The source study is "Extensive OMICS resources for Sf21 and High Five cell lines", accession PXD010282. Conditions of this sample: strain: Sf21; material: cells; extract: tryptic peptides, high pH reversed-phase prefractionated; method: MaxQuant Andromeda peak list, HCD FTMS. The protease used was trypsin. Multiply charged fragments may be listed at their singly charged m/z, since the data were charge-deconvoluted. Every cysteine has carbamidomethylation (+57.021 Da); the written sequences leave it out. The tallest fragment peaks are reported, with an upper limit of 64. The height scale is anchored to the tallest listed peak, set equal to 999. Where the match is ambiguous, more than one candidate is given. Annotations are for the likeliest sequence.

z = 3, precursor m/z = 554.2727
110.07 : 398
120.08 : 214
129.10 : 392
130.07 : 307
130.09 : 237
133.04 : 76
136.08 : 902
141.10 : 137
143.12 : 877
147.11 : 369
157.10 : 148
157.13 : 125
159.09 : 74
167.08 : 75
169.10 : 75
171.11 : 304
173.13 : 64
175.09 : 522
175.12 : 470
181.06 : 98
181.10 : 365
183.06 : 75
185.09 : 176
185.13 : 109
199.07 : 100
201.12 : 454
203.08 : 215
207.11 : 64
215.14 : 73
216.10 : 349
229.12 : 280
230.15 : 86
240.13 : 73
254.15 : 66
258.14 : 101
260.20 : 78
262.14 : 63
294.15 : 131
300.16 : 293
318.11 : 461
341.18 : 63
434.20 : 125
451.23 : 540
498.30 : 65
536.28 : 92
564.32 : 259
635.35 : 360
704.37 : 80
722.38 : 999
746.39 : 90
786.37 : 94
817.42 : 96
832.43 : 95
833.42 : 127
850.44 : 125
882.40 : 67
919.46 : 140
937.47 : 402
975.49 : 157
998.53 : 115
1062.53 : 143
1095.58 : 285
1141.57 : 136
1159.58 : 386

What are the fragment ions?
147.11 y1 +K, 260.20 y2 +I, 498.30 y4 +HT, 746.39 y6 +TM[+15.9949], 817.42 y7 +A, 975.49 y9 +GT, 1062.53 y10 +S, 1159.58 y11 +P, 203.08 b2 +MA, 318.11 b3 +D, 129.10 y1-H2O, 130.09 y1-NH3, 451.23 y8-NH3²⁺, 998.53 y10-CH4SO, 1095.58 y11-CH4SO, 1141.57 y11-H2O, 175.09 a2, 300.16 internal ADL, 110.07 H immonium

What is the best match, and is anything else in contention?
MADLAPSGTATM[+15.9949]HTIK
Estimated probability: 99%

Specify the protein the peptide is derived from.
Golgi SNAP receptor complex member 1 (LOC118274540, A0A2H1WCX5, Spodoptera frugiperda), residues 77 to 92; it is shared, with other genes numbering 1.

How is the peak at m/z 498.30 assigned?
m/z 498.30 is identified as y4, representing the last 4 residues (HTIK), charge 1+.

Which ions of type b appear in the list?
b2 and b3.